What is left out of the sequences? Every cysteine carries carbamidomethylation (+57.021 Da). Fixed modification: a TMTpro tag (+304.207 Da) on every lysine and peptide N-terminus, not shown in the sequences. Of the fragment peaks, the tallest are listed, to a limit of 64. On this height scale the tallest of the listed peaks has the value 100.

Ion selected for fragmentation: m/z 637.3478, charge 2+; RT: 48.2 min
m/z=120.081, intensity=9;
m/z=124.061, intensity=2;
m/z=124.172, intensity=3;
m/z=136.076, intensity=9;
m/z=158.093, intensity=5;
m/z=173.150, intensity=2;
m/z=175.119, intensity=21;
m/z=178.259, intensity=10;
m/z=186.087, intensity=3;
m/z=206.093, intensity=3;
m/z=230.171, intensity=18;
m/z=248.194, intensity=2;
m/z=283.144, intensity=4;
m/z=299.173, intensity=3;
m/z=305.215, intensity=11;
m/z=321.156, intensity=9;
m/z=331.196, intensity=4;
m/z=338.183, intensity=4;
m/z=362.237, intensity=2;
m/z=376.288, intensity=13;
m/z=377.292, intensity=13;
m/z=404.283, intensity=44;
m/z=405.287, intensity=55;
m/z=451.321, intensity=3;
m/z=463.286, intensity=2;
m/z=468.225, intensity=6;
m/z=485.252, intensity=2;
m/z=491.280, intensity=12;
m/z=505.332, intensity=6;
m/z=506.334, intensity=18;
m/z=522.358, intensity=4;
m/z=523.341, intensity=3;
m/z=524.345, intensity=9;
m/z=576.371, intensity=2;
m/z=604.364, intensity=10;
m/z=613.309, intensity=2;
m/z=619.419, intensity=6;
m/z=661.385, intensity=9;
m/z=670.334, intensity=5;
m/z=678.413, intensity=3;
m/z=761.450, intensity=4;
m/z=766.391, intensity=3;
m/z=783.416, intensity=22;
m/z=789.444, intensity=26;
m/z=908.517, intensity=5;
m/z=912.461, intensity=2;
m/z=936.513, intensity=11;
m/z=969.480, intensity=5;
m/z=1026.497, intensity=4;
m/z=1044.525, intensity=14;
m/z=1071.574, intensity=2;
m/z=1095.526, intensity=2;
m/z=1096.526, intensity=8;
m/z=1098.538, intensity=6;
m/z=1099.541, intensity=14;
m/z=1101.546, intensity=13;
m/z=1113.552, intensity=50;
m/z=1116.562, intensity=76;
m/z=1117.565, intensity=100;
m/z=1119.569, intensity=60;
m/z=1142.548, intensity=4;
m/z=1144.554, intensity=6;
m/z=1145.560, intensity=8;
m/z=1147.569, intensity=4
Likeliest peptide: GELGQFYR
ID confidence: 99%
Close rivals: none
Modifications: only the fixed ones | Formula: C52[13C]7H89N13[15N]2O16 | Calculated monoisotopic mass: 1272.6787 Da | Precursor mass error: +1.8 ppm | Backbone bonds with an ion: 7 of 7 | Source protein: Inter alpha-trypsin inhibitor, heavy chain 4 (Itih4, A6X935) | Taxon: Mus musculus | Stretches of unproven order: none
Peak annotations:
* 789.44 = b5+
* 783.42 = y6+
* 175.12 = y1+
* 491.28 = b2+
* 936.51 = b6+
* 305.22 = intact tag
* 604.36 = b3+
* 321.16 = y2-NH3+
* 136.08 = immonium Y
* 120.08 = immonium F
* 661.39 = b4+
* 468.23 = y3-NH3+
* 158.09 = y1-NH3+
* 670.33 = y5+
* 908.52 = a6+
* 761.45 = a5+
* 338.18 = y2+
* 766.39 = y6-NH3+
* 299.17 = internal LGQ
* 362.24 = b1+
* 463.29 = a2+
* 485.25 = y3+
* 576.37 = a3+
* 912.46 = y7+
* 613.31 = y4+

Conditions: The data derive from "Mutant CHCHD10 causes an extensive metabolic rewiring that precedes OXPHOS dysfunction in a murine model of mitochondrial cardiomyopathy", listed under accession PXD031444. The sample was prepared from Mus musculus. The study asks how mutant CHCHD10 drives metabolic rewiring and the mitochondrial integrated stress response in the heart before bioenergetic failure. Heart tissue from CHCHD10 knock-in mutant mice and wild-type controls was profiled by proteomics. Sample conditions: material: heart. Digestion: trypsin. Which instrument and fragmentation? Orbitrap Fusion Lumos and HCD.